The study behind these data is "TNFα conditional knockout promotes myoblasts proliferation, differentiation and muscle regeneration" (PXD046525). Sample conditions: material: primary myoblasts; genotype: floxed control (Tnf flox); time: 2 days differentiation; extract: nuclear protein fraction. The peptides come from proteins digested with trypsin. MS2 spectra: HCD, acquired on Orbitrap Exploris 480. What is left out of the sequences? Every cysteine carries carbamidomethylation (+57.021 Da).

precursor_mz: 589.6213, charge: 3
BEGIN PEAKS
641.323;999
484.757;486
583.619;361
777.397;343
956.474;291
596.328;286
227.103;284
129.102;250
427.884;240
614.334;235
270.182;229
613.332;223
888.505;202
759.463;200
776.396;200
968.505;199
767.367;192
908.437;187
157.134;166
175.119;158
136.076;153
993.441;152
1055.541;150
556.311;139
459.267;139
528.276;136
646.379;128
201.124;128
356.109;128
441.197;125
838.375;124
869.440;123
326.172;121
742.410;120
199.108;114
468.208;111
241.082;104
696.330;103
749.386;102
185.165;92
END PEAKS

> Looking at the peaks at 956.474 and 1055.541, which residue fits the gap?
For a gap of 99.067, the match is valine (V), with residue mass 99.068.

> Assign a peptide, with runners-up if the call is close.
QEDIPEVSCIHNGLR
Assignment confidence: very high, 99%

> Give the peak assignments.
175.119	y1
459.267	y4
596.328	y5
869.440	y7
956.474	y8
1055.541	y9
528.276	y9++
641.323	y11++
241.082	b2-NH3
356.109	b3-NH3
468.208	b4-H2O
583.619	p-H2O+++
326.172	int DIP

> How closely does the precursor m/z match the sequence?
The error is +0.2 ppm, given a calculated m/z of 589.6212.